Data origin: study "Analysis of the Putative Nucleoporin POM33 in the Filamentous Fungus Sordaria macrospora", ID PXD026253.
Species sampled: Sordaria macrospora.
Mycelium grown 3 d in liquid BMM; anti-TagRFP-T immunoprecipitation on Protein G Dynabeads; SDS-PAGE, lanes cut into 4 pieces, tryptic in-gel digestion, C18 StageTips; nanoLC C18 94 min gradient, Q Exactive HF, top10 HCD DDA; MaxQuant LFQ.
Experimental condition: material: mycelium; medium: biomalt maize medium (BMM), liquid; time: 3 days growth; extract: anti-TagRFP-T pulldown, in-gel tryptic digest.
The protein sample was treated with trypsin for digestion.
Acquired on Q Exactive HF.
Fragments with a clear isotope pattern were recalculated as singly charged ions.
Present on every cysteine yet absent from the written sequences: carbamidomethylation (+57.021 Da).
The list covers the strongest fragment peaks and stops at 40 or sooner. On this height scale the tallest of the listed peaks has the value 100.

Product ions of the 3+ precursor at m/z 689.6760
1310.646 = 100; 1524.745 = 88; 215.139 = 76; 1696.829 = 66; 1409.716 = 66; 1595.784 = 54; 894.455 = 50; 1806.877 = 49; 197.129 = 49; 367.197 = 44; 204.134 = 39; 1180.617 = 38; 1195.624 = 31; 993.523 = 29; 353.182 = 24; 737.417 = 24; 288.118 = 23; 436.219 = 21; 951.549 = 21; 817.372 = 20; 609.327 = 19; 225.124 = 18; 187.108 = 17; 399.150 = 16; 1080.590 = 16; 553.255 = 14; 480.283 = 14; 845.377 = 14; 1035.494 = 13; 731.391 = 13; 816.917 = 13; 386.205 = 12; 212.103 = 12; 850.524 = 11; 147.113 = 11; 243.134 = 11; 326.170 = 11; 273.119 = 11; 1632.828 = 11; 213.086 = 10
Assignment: EIQTADVDDETLKEIYGK - 99%
Modifications: none
Formula: C89H143N21O35
Calculated monoisotopic mass: 2066.0055 Da
Explained intensity: 69%
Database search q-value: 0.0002
Organism: Sordaria macrospora
Neutral mass: 2066.006 Da
Residues whose order the peaks leave open: E1-I2, T11-L12
Ion assignments:
mz,ion
147.11,y_1
187.11,y_2-NH3
204.13,y_2
215.14,a_2
225.12,b_2-H2O
243.13,b_2
288.12,internal TAD
353.18,b_3-H2O
367.20,y_3
480.28,y_4
609.33,y_5
737.42,y_6
951.55,y_8
1080.59,y_9
1195.62,y_10
1310.65,y_11
1409.72,y_12
1524.75,y_13
1595.78,y_14
1696.83,y_15
1806.88,y_16-H2O